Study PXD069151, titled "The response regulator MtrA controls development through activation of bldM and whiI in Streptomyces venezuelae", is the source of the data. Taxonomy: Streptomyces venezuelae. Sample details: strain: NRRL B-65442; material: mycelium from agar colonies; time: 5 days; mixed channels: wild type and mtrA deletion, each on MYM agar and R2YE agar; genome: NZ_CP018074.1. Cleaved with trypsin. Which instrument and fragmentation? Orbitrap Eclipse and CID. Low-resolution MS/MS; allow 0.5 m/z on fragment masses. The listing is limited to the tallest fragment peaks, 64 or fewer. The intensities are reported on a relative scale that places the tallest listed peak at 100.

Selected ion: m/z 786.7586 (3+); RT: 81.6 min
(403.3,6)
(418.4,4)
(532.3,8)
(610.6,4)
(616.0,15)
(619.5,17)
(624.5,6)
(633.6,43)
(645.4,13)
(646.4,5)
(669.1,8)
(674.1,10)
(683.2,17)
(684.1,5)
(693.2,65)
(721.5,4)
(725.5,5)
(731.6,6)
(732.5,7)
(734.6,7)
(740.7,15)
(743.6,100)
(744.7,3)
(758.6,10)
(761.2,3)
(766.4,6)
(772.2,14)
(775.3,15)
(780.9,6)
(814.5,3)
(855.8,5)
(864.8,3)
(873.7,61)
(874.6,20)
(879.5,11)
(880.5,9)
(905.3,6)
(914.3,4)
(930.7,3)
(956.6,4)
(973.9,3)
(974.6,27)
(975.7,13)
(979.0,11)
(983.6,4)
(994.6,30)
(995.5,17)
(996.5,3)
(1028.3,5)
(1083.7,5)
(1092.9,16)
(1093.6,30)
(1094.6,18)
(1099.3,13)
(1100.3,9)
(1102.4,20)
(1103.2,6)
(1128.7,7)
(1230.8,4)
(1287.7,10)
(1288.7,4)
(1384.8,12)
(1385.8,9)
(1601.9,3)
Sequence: (+304.21)-INIIDTPGHVDFTVEVER 99%
PTMs: a TMTpro tag on the N-terminus; Formula: C99[13C]7H169N25[15N]2O33; Monoisotopic mass: 2357.2552 Da; Error: -0.5 ppm; Share of listed intensity explained: 79%; From protein: Elongation factor G (fusA, A0A5P2D618); Position in protein: 82-99; Residues the ladder does not order: N2-I3
Matched peaks:
| m/z | ion |
|---|---|
| 743.6 | y13++ |
| 693.2 | y12++ |
| 873.7 | b5 |
| 633.6 | b9++ |
| 994.6 | y8 |
| 1093.6 | y9 |
| 974.6 | b6 |
| 874.6 | b5 13C |
| 1094.6 | y9 13C |
| 683.2 | b10++ |
| 995.5 | y8 13C |
| 1092.9 | b17++ |
| 740.7 | b11++ |
| 616.0 | y10++ |
| 645.4 | b3 |
| 975.7 | b6 13C |
| 1384.8 | y12 |
| 879.5 | y7 |
| 979.0 | b15++ |
| 758.6 | b4 |
| 1287.7 | y11 |
| 674.1 | b10-H2O++ |
| 1385.8 | y12 13C |
| 532.3 | y4 |
| 734.6 | y13-H2O++ |
| 1128.7 | b8 |
| 732.5 | y6 |
| 780.9 | prec-H2O+++ |
| 731.6 | b11-H2O++ |
| 624.5 | b9-H2O++ |
| 403.3 | y3 |
| 1028.3 | b16++ |
| 1083.7 | b17-H2O++ |
| 646.4 | b3 13C |
| 956.6 | b6-H2O |
| 1288.7 | y11 13C |
| 418.4 | b1 |
| 1230.8 | y10 |
| 864.8 | b13++ |